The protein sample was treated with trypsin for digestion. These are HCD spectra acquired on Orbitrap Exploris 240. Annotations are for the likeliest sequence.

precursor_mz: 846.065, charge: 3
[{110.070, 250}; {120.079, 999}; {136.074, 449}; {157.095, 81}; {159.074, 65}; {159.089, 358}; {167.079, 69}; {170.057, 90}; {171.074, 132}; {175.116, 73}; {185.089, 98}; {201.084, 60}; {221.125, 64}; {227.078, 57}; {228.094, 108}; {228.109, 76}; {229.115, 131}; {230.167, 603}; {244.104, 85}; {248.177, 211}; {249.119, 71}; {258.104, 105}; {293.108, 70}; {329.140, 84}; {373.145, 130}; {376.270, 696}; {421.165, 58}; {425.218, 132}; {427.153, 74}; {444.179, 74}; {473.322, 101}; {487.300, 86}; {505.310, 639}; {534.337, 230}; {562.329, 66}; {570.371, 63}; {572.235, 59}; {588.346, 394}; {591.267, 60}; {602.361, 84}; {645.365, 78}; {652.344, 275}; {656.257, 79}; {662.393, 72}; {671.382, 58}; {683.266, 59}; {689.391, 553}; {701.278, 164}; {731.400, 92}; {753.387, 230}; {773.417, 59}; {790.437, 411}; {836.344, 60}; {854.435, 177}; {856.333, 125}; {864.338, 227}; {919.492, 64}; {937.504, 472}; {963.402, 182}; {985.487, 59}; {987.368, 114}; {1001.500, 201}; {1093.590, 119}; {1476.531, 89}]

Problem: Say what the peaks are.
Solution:
ion	m/z
immonium F	120.079
y1	376.270
y2	505.310
cleaved tag	230.167
y4-CH4SO	689.391
y6-CH4SO	937.504
immonium Y	136.074
y5-CH4SO	790.437
y3-CH4SO	588.346
immonium W	159.089
y3	652.344
y4	753.387
b8	864.338
y6	1001.500
b9	963.402
y5	854.435
b7	701.278
int VE	229.115
b3	373.145
y8-CH4SO	1093.590
int GEA	258.104
y2-H2O	487.300
b2	244.104
int EAGA	329.140
int GV	157.095
b4	444.179
int FT	249.119
int EY	293.108
int TG	159.074
int FT-CO	221.125
int EA	201.084
a8	836.344
b6	572.235
b7-H2O	683.266
int GAEY	421.165

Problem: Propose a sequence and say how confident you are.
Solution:
1. WGEAGAEYVVESTGVFTTM[+15.9949]EK[+229.1629] [confident, 99%]

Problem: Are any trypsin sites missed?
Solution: There are none.

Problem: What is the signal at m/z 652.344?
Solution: m/z 652.344, ion y3, the last 3 residues (MEK), charge 1+.

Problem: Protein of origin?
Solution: Glyceraldehyde-3-phosphate dehydrogenase (Gapdh, P16858), residues 85 to 105; it is shared, with other genes numbering 2.

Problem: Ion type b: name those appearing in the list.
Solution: b2, b3, b4, b6, b7, b8 and b9.